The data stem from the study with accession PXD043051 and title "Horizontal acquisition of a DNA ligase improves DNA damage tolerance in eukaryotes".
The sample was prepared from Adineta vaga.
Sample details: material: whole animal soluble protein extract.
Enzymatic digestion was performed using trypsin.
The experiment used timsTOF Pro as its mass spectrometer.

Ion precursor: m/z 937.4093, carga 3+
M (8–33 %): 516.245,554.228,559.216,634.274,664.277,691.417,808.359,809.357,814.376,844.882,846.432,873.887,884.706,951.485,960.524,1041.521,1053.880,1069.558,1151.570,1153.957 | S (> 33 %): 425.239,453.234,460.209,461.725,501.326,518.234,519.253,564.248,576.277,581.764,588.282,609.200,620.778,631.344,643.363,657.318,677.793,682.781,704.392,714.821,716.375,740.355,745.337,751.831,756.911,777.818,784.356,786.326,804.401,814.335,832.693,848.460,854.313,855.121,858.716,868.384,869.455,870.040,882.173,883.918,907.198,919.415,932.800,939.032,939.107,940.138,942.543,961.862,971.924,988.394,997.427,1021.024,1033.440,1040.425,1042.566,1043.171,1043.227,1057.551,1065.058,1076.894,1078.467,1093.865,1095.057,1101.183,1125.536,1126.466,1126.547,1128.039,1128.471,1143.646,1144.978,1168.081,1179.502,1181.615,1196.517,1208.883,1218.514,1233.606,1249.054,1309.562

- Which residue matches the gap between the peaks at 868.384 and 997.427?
  The observed gap, 129.043, agrees with the residue mass of glutamate (E), 129.043.

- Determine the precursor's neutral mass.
  2809.206 Da, found by subtracting 1.00728 from the m/z and multiplying the difference by 3.

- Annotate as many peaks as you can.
  576.277 [y4] | 868.384 [y6 +YE] | 997.427 [y7 +E] | 1126.466 [y8 +E] | 677.793 [y10 2+ +DL] | 808.359 [y12 2+ +NF] | 1179.502 [y18 2+] | 453.234 [b4] | 657.318 [b6 +GF] | 919.415 [b8 +FD] | 460.209 [b8 2+] | 1309.562 [b11 +FEN] | 786.326 [b13 2+ +FD] | 971.924 [b16 2+ +LEE] | 777.818 [b13-NH3 2+] | 559.216 [internal-EYEH]

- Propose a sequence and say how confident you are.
  AMLHGFFDFENFDLEEYEHYEK
Match probability: 0.99
Runners-up: none in contention

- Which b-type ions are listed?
  b4, b6, b8, b11, b13 and b16.